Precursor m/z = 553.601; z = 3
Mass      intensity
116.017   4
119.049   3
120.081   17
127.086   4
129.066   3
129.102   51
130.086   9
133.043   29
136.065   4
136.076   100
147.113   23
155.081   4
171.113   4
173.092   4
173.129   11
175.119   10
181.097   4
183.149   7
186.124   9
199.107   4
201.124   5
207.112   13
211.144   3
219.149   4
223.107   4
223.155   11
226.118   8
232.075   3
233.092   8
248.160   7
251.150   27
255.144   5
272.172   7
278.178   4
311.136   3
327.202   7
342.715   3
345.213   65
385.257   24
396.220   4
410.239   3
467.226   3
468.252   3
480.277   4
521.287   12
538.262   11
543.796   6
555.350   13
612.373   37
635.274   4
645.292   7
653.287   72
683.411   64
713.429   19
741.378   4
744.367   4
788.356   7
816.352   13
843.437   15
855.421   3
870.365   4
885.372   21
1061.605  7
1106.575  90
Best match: HLTDADYC(+57.02)AGPLPTK
Probability correct: 99%
Modified residues: carbamidomethylation on C8 | From protein: SEA domain-containing protein (NEMVEDRAFT_v1g246998, A7SRT5) | Observed mass: 1657.781 Da
Peak labels: 127.086 -> internal GP-CO, 129.066 -> internal AG, 129.102 -> y1-H2O, 130.086 -> y1-NH3, 133.043 -> immonium C(cam), 136.076 -> immonium Y, 147.113 -> y1, 155.081 -> internal GP, 171.113 -> internal PT-CO, 181.097 -> internal PT-H2O, 183.149 -> internal PL-CO, 199.107 -> internal PT, 211.144 -> internal PL, 223.155 -> a2, 226.118 -> internal AGP, 232.075 -> internal C(+57.02)A, 248.160 -> y2, 251.150 -> b2, 278.178 -> y5²⁺, 327.202 -> y3-H2O, 345.213 -> y3, 467.226 -> b4, 538.262 -> b5, 555.350 -> y5, 612.373 -> y6, 635.274 -> b6-H2O, 645.292 -> y12-H2O²⁺, 653.287 -> b6, 683.411 -> y7, 788.356 -> a7, 816.352 -> b7, 843.437 -> y8

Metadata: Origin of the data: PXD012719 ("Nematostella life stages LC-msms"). Derived from Nematostella vectensis. Digest: trypsin. The spectra were recorded on Q Exactive. Fragment m/z values are singly charged equivalents where a charge could be assigned, and as recorded otherwise.